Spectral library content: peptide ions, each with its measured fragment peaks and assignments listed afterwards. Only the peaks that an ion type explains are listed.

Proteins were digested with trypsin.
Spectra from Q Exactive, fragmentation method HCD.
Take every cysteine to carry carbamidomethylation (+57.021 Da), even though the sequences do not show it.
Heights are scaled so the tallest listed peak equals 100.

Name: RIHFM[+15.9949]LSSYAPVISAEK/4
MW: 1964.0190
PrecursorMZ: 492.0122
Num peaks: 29
159.076 7 int. SA
169.134 74 int. PV-CO
197.128 61 int. PV
201.123 8 int. LS
251.149 11 int. IH
258.144 26 y2-H2O
276.155 7 y2
310.213 17 int. PVI
347.192 23 y3
351.181 48 b5(2+)
372.219 48 y7(2+)
397.244 7 int. PVIS
398.218 14 int. IHF
407.250 29 b3
407.723 20 b6(2+)
434.225 80 y4
442.233 10 b7-H2O(2+)
451.240 22 b7(2+)
485.749 19 b8-H2O(2+)
494.754 20 b8(2+)
545.256 18 int. IHFM[+15.9949]
547.308 100 y5
554.318 14 b4
567.277 8 b9-H2O(2+)
611.806 8 b10(2+)
646.381 46 y6
701.356 18 b5
743.430 68 y7
988.510 18 b8
ID confidence: very strong